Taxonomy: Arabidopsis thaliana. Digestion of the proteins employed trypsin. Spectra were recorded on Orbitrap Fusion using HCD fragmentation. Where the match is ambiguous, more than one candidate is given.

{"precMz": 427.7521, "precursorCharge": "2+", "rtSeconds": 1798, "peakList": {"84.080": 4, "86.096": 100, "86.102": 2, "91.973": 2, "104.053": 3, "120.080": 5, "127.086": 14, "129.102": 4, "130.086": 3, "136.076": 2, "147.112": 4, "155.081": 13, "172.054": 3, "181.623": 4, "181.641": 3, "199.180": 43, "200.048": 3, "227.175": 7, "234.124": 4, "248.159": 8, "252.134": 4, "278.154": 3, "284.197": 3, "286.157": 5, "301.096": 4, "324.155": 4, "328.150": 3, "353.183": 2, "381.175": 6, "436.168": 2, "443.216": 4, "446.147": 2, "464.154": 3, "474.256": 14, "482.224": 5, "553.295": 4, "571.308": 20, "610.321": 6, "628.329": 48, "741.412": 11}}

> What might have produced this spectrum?
1) ILGPPETK | 99%

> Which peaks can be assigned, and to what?
84.080 imm(K-NH3); 86.096 imm(L/I); 127.086 GP-CO internal; 129.102 y1-H2O; 130.086 y1-NH3; 147.112 y1; 155.081 GP internal; 199.180 a2; 227.175 b2; 248.159 y2; 252.134 GPP internal; 284.197 b3; 286.157 y5++; 324.155 PPE internal; 328.150 PET internal; 381.175 GPPE internal; 474.256 y4; 553.295 y5-H2O; 571.308 y5; 610.321 y6-H2O; 628.329 y6; 741.412 y7

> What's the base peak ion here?
m/z 86.096, ion imm(L/I), the immonium ion of leucine or isoleucine.

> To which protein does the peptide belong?
Transcription regulator/ zinc ion binding protein (F1P2.160, Q9SN77), residues 309 to 316; number of other genes with the same peptide: 1.

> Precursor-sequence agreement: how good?
Computed m/z 427.7527, giving -1.5 ppm error.